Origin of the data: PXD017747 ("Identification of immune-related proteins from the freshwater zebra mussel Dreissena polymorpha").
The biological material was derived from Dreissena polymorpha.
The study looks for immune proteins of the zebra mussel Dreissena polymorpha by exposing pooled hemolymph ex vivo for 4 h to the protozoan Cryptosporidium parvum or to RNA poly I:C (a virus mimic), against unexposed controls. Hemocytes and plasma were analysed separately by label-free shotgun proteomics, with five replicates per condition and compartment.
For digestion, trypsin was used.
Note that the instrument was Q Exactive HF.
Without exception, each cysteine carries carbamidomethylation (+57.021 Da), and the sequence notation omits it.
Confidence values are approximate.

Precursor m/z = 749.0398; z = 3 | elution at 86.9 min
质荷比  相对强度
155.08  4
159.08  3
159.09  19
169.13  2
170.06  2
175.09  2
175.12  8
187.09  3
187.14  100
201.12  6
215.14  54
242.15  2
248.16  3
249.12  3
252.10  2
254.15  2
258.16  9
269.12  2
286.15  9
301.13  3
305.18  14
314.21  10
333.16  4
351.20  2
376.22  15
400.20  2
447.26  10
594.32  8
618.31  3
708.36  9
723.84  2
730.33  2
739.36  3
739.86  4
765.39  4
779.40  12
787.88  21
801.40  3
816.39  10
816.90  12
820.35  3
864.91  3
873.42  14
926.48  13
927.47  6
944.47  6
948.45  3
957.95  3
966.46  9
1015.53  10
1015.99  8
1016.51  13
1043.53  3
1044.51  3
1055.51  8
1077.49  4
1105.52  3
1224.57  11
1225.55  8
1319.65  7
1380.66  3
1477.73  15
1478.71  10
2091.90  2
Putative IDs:
  TIVWNGPPGVFEFANFAAGTK with a sodium ion in place of a proton (+21.982 Da) (unlocalised), 0.90
Source protein: Phosphoglycerate kinase (DPMN_103136, A0A9D4H9A4); Location: 331-351; Species: Dreissena polymorpha; Observed mass: 2244.098 Da
What each peak is: 248.16 (y(2)) | 305.18 (y(3)) | 376.22 (y(4)) | 447.26 (y(5)) | 594.32 (y(6)) | 708.36 (y(7)) | 779.40 (y(8)) | 926.48 (y(9)) | 1077.49 (y(10)) | 1224.57 (y(11)) | 1380.66 (y(13)) | 1477.73 (y(14)) | 739.36 (y(14) 2+) | 787.88 (y(15) 2+) | 816.39 (y(16) 2+) | 873.42 (y(17) 2+) | 966.46 (y(18) 2+) | 1015.99 (y(19) 2+) | 215.14 (b(2)) | 314.21 (b(3)) | 1319.65 (b(12)) | 864.91 (y(17)-NH3 2+) | 957.95 (y(18)-NH3 2+) | 187.14 (a(2)) | 155.08 (internal GP) | 159.08 (internal GT) | 258.16 (internal VW-CO) | 269.12 (internal NGP) | 286.15 (internal VW) | 301.13 (internal WN) | 333.16 (internal FAN) | 351.20 (internal PPGV) | 400.20 (internal VWN) | 159.09 (imm. W) | 739.86 (y(14) 2+ M+1) | 816.90 (y(16) 2+ M+1)